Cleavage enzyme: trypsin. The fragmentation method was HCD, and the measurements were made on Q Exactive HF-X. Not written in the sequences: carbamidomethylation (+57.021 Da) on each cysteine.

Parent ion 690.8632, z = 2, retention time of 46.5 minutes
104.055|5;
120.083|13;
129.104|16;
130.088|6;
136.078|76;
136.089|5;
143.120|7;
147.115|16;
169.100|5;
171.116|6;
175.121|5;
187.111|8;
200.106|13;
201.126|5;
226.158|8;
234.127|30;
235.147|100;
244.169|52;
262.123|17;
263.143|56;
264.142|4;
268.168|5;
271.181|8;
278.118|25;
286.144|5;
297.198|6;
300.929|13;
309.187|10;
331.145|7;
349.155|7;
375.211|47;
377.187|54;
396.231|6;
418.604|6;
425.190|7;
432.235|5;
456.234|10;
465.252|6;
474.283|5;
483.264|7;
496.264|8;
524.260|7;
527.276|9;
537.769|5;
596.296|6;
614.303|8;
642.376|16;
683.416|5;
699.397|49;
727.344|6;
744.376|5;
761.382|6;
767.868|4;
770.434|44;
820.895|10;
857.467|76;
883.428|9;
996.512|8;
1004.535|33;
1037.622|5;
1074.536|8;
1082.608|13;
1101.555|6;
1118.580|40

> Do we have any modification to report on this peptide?
None.

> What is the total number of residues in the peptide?
A total of 13 residues.

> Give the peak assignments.
104.055 immonium M
120.083 immonium F
129.104 y1-H2O
130.088 y1-NH3
136.078 immonium Y
143.120 int. AV-CO
147.115 y1
169.100 int. PA
171.116 int. AV
226.158 y2-H2O
234.127 int. NF-CO
235.147 a2
244.169 y2
262.123 int. NF
263.143 b2
268.168 int. PAV
278.118 int. YN
331.145 int. NFS-H2O
349.155 int. NFS
375.211 y3
377.187 b3
425.190 int. YNF
474.283 y4
496.264 a4
524.260 b4
642.376 y6
699.397 y7
770.434 y8
857.467 y9
1004.535 y10
1101.555 y11-NH3
1118.580 y11

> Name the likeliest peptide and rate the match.
VYNFSAGPAVMPK (prob. 99%)

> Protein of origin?
Phosphoserine aminotransferase (serC, A0A2X0QJG9, Brochothrix thermosphacta), residues 5 to 17.

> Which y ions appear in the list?
y1, y2, y3, y4, y6, y7, y8, y9, y10 and y11.

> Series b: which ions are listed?
b2, b3 and b4.